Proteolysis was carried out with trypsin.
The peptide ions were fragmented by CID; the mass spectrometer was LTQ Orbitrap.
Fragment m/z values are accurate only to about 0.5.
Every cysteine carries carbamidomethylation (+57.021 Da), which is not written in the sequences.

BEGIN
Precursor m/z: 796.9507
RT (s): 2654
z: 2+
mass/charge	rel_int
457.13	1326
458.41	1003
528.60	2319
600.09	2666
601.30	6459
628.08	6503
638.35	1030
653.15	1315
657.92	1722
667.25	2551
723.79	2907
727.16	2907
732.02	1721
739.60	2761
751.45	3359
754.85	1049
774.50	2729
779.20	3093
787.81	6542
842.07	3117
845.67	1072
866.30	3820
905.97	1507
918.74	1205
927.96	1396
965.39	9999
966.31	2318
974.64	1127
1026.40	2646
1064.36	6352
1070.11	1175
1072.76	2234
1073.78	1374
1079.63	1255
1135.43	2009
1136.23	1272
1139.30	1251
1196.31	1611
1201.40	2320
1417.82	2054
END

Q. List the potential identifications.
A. DYIHVVDLALGHIK
Estimated confidence: firm, 98%

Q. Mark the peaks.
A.
600.09,a(5)
601.30,y(11)++
628.08,b(5)
638.35,y(6)
657.92,y(12)++
667.25,b(12)++
723.79,b(13)++
727.16,b(6)
739.60,y(13)++
751.45,y(7)
787.81,prec-H2O++
842.07,b(7)
866.30,y(8)
965.39,y(9)
966.31,y(9) iso1
1026.40,b(9)
1064.36,y(10)
1139.30,b(10)
1196.31,b(11)
1201.40,y(11)

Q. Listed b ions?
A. b5, b6, b7, b9, b10, b11, b12 and b13.